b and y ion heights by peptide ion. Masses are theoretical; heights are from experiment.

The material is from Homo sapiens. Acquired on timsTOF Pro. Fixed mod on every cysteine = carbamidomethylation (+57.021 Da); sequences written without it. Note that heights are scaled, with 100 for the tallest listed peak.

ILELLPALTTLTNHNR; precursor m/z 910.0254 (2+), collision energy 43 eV
	1644.93 = 19% [b15]
	1350.75 = 16% [y12]
	1237.66 = 99% [y11]
	1140.61 = 21% [y10]
	1069.57 = 13% [y9]
	956.49 = 41% [y8]
	863.56 = 26% [b8]
	855.44 = 31% [y7]
	754.40 = 12% [y6]
	750.48 = 31% [b7]
	679.44 = 7% [b6]
	641.31 = 7% [y5]
	582.39 = 35% [b5]
	469.30 = 75% [b4]
	426.22 = 13% [y3]
	356.22 = 100% [b3]
	227.18 = 47% [b2]

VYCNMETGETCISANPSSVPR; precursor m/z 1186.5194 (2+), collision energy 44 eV
	1575.74 = 38% [y15]
	1545.60 = 48% [b13]
	1474.70 = 53% [y14]
	1417.67 = 45% [y13]
	1288.63 = 62% [y12]
	1187.58 = 100% [y11]
	1084.41 = 32% [b9]
	1027.55 = 34% [y10]
	914.47 = 54% [y9]
	827.44 = 13% [y8]
	756.40 = 69% [y7]
	668.25 = 59% [b5]
	642.36 = 68% [y6]
	458.27 = 40% [y4]
	371.24 = 22% [y3]
	272.17 = 48% [y2]

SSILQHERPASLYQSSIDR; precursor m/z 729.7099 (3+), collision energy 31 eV
	1236.62 = 26% [y11]
	1139.57 = 8% [y10]
	1068.53 = 7% [y9]
	951.50 = 37% [b8]
	950.49 = 68% [y16^2+]
	893.95 = 43% [y15^2+]
	868.42 = 16% [y7]
	849.43 = 46% [b15^2+]
	829.92 = 36% [y14^2+]
	795.40 = 17% [b7]
	761.39 = 40% [y13^2+]
	741.89 = 20% [b13^2+]
	705.35 = 7% [y6]
	696.87 = 38% [y12^2+]
	666.36 = 14% [b6]
	660.36 = 50% [b12^2+]
	618.81 = 65% [y11^2+]
	603.81 = 54% [b11^2+]
	577.29 = 16% [y5]
	560.30 = 100% [b10^2+]
	529.30 = 36% [b5]
	524.78 = 48% [b9^2+]
	490.26 = 32% [y4]
	476.25 = 58% [b8^2+]
	401.24 = 15% [b4]
	288.16 = 50% [b3]

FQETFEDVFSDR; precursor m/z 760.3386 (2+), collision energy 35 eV
	1372.60 = 64% [y11]
	1244.54 = 29% [y10]
	1115.50 = 51% [y9]
	1014.45 = 61% [y8]
	867.38 = 32% [y7]
	738.34 = 58% [y6]
	653.29 = 32% [b5]
	623.31 = 56% [y5]
	524.25 = 70% [y4]
	506.22 = 66% [b4]
	405.18 = 31% [b3]
	377.18 = 70% [y3]
	276.13 = 100% [b2]

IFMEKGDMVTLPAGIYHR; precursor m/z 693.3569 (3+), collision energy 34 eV
	1372.70 = 14% [y12]
	1152.54 = 84% [b10]
	1027.57 = 44% [y9]
	982.99 = 100% [y17^2+]
	952.43 = 36% [b8]
	821.39 = 78% [b7]
	813.44 = 83% [y7]
	716.38 = 97% [y6]
	645.35 = 56% [y5]
	633.32 = 70% [b11^2+]
	576.78 = 31% [b10^2+]
	475.24 = 80% [y3]
	407.22 = 16% [y7^2+]

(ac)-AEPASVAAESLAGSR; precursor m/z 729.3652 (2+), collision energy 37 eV
	1215.63 = 31% [y13]
	1118.58 = 36% [y12]
	1047.54 = 35% [y11]
	960.51 = 20% [y10]
	861.44 = 100% [y9]
	790.41 = 34% [y8]
	739.36 = 58% [b8]
	719.37 = 32% [y7]
	668.33 = 6% [b7]
	597.29 = 12% [b6]
	590.33 = 31% [y6]
	503.29 = 27% [y5]
	498.22 = 28% [b5]
	411.19 = 60% [b4]
	390.21 = 37% [y4]
	340.15 = 31% [b3]
	319.17 = 45% [y3]

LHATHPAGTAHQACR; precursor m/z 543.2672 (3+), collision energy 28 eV
	1068.50 = 26% [y10]
	971.45 = 42% [y9]
	900.41 = 33% [y8]
	843.39 = 34% [y7]
	742.34 = 12% [y6]
	689.33 = 33% [y13^2+]
	671.30 = 48% [y5]
	603.28 = 13% [y11^2+]
	560.29 = 22% [b5]
	534.75 = 45% [y10^2+]
	534.25 = 70% [y4]
	479.25 = 100% [b10^2+]
	423.24 = 31% [b4]
	393.21 = 33% [b8^2+]
	329.18 = 33% [b6^2+]
	322.19 = 51% [b3]

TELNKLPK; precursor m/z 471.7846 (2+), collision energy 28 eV
	841.51 = 9% [y7]
	712.47 = 72% [y6]
	699.40 = 34% [b6]
	599.39 = 9% [y5]
	586.32 = 57% [b5]
	485.34 = 60% [y4]
	357.25 = 51% [y3]
	344.18 = 52% [b3]
	244.17 = 55% [y2]
	231.10 = 100% [b2]